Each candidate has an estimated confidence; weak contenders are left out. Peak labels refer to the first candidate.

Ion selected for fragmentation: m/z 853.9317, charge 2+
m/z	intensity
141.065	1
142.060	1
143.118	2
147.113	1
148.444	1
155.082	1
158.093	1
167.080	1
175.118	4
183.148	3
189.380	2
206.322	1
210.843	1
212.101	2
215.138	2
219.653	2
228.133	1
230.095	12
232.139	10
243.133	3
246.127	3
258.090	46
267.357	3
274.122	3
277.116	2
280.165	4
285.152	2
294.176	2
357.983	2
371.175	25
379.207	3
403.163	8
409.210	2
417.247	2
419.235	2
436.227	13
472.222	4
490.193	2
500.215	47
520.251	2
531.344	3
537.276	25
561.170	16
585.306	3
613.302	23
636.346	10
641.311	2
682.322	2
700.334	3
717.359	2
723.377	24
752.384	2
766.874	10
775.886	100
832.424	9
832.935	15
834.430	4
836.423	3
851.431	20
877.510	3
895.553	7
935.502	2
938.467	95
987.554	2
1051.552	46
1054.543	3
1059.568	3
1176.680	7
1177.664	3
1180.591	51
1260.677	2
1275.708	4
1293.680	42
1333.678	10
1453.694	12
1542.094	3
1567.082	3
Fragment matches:
  158.09 y1-NH3
  175.12 y1
  215.14 int LE-CO
  230.10 int PC[Carbamidomethyl]-CO
  232.14 y2
  243.13 int LE
  246.13 int C[Carbamidomethyl]L-CO
  258.09 int PC[Carbamidomethyl]
  274.12 int C[Carbamidomethyl]L
  371.18 int PC[Carbamidomethyl]L
  379.21 y3
  403.16 int C[Carbamidomethyl]LE
  436.23 y4
  500.22 int PC[Carbamidomethyl]LE
  520.25 y5-NH3
  537.28 y5
  613.30 int PC[Carbamidomethyl]LEI
  636.35 y6
  700.33 int PC[Carbamidomethyl]LEIS
  723.38 y7
  766.87 y14-H2O++
  775.89 y14++
  851.43 y8
  938.47 y9
  1051.55 y10
  1180.59 y11
  1293.68 y12
  1453.69 y13
Rank 1: [Carbamyl]-LPC[Carbamidomethyl]LEISQSVTGFGR (confidence 99%)
Modifications: carbamylation on the N-terminus and carbamidomethylation on C3; Chemical formula: C73H119N21O24S; Calculated mass: 1705.8458 Da; Precursor error: +1.8 ppm; Backbone bonds with an ion: 14 of 14; From protein: DNA polymerase delta catalytic subunit (POLD1, P28340); Residues: 711-725; Organism: Homo sapiens; Observed mass: 1705.849 Da

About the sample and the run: The sample was prepared from Homo sapiens. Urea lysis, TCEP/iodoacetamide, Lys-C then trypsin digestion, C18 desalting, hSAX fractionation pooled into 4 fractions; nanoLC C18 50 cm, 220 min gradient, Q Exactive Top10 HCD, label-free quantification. Recorded for this sample: strain: NB4; material: cells; medium: RPMI-1640; method: label-free nanoLC-MS/MS, Q Exactive, Top10 HCD. Digestion enzyme: trypsin. For these spectra the fragmentation method was HCD.